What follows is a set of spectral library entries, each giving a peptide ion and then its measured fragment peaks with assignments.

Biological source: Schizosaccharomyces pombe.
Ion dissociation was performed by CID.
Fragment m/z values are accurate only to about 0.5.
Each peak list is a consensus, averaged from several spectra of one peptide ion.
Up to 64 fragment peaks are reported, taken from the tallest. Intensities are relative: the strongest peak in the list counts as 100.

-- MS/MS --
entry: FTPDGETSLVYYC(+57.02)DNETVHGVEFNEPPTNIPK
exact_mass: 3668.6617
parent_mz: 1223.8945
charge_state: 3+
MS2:
766.5   9% "y7+"
767.6   2% "y7+ iso1"
781.5   2%
790.1   2%
799.4   2%
889.9   2%
930.4   2% "b9-H2O+"
1009.4   2%
1011.4   6% "y18++"
1012.0   3%
1029.5   4% "b10-H2O+"
1047.6   2% "b10+"
1069.1   3% "y19++"
1071.2   2%
1129.7   3%
1135.5   14%
1136.6   5%
1141.5   100% "y30+++"
1142.2   5%
1149.0   6% "y20++"
1149.6   5%
1156.5   2% "y10+"
1175.1   3%
1175.4   2%
1184.3   2%
1192.7   4%
1193.6   3%
1203.6   2%
1205.8   2%
1231.5   2%
1285.5   4% "y11+"
1286.7   2% "y11+ iso1"
1303.6   2%
1304.3   2%
1312.3   31% "y22++"
1313.6   4%
1319.7   2%
1328.8   5%
1361.8   18% "y23++"
1362.6   6%
1407.6   2%
1418.4   5% "y24++"
1419.3   3%
1441.6   3% "y13+"
1444.0   4%
1444.7   2%
1452.7   4%
1453.3   3%
1462.1   7%
1462.9   3%
1512.5   8% "y26++"
1513.3   3%
1577.1   2%
1578.7   2%
1590.0   3%
1605.6   9% "y28++"
1606.1   3%
1703.1   2%
1705.1   2%
1711.6   13% "y30++"
1712.3   5%
1714.0   5% "b30++"
1714.7   2%
1857.6   2%
Probability: 99%

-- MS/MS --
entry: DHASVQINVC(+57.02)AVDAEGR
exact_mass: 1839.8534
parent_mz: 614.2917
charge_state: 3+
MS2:
232.2   19% "y2+"
361.2   20% "y3+"
376.2   8% "b7++"
432.3   30% "y4+"
433.3   23%
439.3   27% "y8++"
460.3   9%
468.9   10%
474.1   29%
482.9   100% "b9++"
488.9   22% "y9++"
541.9   9%
545.9   16% "y10++"
547.3   93% "y5+"
548.3   16% "y5+ iso1"
552.9   8%
554.1   21%
562.8   31% "b10++"
578.4   10%
579.5   11%
580.5   8%
581.9   8%
583.0   8%
584.4   9%
589.6   32%
590.4   13%
591.4   16%
592.6   9%
594.0   8% "y11-NH3++"
596.3   24%
597.1   15%
598.3   66% "b11++"
599.0   19%
601.1   10%
602.6   42% "y11++"
603.5   12%
605.1   30%
605.5   17%
638.6   32%
639.4   33%
646.4   62% "y6+"
647.7   70% "b12++"
648.5   26%
705.3   41% "b13++"
717.4   50% "y7+"
718.4   11% "y7+ iso1"
732.1   13%
740.8   29%
741.1   31% "b14++"
751.4   19% "b7+"
796.6   22% "b15-H2O++"
805.5   75% "b15++"
806.4   17%
815.4   13%
833.9   11% "b16++"
834.4   11%
859.4   9%
865.4   24% "b8+"
866.5   8% "b8+ iso1"
877.3   98% "y8+"
878.4   22% "y8+ iso1"
964.5   24% "b9+"
965.5   9% "b9+ iso1"
976.5   13% "y9+"
Probability: 99%